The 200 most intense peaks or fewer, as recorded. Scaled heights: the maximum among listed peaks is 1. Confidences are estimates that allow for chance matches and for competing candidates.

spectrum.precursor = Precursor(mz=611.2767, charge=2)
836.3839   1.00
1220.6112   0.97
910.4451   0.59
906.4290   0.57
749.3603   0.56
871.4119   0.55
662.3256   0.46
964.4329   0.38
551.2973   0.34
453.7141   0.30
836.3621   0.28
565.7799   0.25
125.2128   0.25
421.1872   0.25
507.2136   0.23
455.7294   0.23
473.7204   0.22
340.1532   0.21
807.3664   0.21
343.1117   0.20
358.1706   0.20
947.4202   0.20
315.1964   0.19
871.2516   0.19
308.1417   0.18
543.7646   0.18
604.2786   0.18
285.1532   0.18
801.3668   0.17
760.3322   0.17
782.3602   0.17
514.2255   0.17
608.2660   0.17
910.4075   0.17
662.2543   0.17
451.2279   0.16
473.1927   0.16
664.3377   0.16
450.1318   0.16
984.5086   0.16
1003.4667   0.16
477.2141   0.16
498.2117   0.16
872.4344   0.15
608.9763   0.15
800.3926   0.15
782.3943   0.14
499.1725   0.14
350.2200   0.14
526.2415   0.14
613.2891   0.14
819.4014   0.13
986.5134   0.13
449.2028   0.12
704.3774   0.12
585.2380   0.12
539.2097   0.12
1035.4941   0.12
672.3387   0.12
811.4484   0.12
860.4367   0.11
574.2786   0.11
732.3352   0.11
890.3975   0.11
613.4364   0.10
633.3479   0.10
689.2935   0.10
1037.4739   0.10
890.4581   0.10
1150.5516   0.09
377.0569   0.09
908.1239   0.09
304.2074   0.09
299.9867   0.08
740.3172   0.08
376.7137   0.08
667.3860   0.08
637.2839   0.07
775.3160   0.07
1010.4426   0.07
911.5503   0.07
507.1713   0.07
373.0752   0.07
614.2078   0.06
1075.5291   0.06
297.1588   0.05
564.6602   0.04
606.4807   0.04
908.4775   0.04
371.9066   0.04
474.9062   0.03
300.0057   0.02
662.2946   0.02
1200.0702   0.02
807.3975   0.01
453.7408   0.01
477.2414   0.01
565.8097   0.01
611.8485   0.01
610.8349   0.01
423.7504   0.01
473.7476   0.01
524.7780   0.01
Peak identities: 662.3256 y(6)+; 749.3603 y(7)+; 836.3839 y(8)+; 964.4329 y(9)+; 1035.4941 y(10)+; 473.1927 b(5)+; 477.2141 y(4)-NH3+; 732.3352 y(7)-NH3+; 947.4202 y(9)-NH3+; 473.7204 y(9)-H2O++; 358.1706 internal AAQS
Peptide: DAAQSSPAFGDR
Match probability: 90%
Modifications: none | Theoretical neutral mass: 1220.5422 Da | Precursor error: -2.7 ppm | Share of listed intensity explained: 21% | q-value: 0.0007 | From protein: Delta-aminolevulinic acid dehydratase (Alad, P10518) | Organism: Mus musculus | Neutral mass: 1220.539 Da | Residues the ladder does not order: D1-A2, P7-R12
Probable second peptide in the scan: VHLAEPSGDPAK, charge 2, m/z 610.82; its peaks: 350.2200 b(3)+; 574.2786 y(6)+; 871.4119 y(9)+; 906.4290 b(9)+

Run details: Taxon: Mus musculus. Sample details: method: nanoLC-MS/MS, timsTOF Pro. The protein sample was treated with trypsin for digestion.